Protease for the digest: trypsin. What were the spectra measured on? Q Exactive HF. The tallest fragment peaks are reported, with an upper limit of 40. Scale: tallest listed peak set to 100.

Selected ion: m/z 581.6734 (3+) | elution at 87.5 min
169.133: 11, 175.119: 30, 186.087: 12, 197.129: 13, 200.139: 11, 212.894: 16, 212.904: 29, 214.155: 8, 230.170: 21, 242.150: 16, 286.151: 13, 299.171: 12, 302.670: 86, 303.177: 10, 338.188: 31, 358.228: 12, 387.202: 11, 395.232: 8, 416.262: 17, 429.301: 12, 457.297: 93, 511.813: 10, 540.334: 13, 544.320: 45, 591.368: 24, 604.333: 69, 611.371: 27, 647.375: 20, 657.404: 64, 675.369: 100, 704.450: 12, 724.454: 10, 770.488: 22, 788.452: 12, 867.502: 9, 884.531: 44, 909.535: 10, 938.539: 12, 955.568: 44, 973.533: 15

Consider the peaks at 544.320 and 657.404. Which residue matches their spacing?
Subtraction gives 113.084, which matches the residue mass of leucine or isoleucine (L/I) (113.084).

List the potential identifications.
[+229.1629]-AGVM[+15.9949]ALANLLQIQR [secure]

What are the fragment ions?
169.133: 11 unassigned, 175.119: 30 y1, 186.087: 12 internal AN, 197.129: 13 unassigned, 200.139: 11 unassigned, 212.894: 16 unassigned, 212.904: 29 unassigned, 214.155: 8 internal LQ-CO, 230.170: 21 cleaved tag, 242.150: 16 internal LQ, 286.151: 13 y2-NH3, 299.171: 12 internal LAN, 302.670: 86 unassigned, 303.177: 10 y2, 338.188: 31 unassigned, 358.228: 12 b2, 387.202: 11 unassigned, 395.232: 8 unassigned, 416.262: 17 y3, 429.301: 12 a3, 457.297: 93 b3, 511.813: 10 unassigned, 540.334: 13 b4-CH4SO, 544.320: 45 y4, 591.368: 24 unassigned, 604.333: 69 b4, 611.371: 27 b5-CH4SO, 647.375: 20 a5, 657.404: 64 y5, 675.369: 100 b5, 704.450: 12 unassigned, 724.454: 10 b6-CH4SO, 770.488: 22 y6, 788.452: 12 b6, 867.502: 9 y7-NH3, 884.531: 44 y7, 909.535: 10 b8-CH4SO, 938.539: 12 y8-NH3, 955.568: 44 y8, 973.533: 15 b8